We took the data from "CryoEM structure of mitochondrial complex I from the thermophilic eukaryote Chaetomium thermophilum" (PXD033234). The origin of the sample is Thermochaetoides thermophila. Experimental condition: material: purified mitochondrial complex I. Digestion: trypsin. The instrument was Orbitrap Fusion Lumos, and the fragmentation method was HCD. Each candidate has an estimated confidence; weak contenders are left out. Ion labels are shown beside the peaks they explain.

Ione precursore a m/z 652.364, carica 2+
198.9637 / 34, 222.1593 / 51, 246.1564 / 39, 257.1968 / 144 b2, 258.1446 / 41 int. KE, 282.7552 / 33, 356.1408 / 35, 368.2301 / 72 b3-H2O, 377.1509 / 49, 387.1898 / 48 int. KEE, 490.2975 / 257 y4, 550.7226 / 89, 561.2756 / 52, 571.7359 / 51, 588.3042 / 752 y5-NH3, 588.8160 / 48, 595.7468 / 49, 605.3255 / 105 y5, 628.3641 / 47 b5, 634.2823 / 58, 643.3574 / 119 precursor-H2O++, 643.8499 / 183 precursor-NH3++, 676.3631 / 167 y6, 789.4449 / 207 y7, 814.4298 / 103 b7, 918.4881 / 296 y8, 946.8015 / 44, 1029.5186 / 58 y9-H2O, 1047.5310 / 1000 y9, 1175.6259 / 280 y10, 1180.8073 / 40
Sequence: KKEELADTTLR
Estimated confidence: very strong
Mods: none
Molecular formula: C55H98N16O20
Monoisotopic mass: 1302.7143 Da
Bond coverage: 7 of 10
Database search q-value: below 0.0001
Protein: G protein beta subunit-like protein (CTHT_0026600, G0S6L1)
Protein positions: 35-45
Taxon: Chaetomium thermophilum